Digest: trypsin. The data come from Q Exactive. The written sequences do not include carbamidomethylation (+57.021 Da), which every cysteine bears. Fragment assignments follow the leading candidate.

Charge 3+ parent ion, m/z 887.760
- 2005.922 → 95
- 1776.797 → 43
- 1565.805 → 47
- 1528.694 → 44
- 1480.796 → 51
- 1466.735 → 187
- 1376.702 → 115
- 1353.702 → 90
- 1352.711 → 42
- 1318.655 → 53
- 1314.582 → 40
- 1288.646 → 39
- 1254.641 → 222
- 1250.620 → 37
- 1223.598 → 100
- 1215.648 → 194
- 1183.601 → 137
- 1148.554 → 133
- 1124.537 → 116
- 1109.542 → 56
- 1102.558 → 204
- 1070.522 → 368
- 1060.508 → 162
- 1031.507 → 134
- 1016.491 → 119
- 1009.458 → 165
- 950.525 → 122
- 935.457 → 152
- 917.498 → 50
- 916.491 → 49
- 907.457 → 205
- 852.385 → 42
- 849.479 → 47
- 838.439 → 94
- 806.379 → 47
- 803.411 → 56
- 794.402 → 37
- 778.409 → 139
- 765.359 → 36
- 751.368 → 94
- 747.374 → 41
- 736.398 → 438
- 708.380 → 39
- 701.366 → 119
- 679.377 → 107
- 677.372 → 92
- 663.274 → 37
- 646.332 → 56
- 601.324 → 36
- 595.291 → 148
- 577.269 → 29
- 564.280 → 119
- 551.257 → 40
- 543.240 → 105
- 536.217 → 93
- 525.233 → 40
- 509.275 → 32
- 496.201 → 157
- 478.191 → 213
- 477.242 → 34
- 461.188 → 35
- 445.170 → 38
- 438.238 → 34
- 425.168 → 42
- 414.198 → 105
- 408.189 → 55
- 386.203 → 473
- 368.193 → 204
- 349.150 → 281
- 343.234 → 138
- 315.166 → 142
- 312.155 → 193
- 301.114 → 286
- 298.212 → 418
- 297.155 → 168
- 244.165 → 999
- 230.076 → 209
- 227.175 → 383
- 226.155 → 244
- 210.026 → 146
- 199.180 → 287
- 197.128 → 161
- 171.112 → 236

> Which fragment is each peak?
226.155,y2-H2O
230.076,GN[+0.9840]G internal
244.165,y2
301.114,b4
343.234,y3
386.203,a5
414.198,b5
461.188,TTEE internal
525.233,b6-H2O
543.240,b6
601.324,y5
803.411,y7
916.491,y8
917.498,y8 M+1
1016.491,y18++
1031.507,y9
1102.558,y10
1124.537,y20++
1215.648,y11
1352.711,y12
1466.735,y13
1565.805,y14

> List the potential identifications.
- AGN[+0.9840]GLESYTMAVNHLADLTTEEVPK - 95%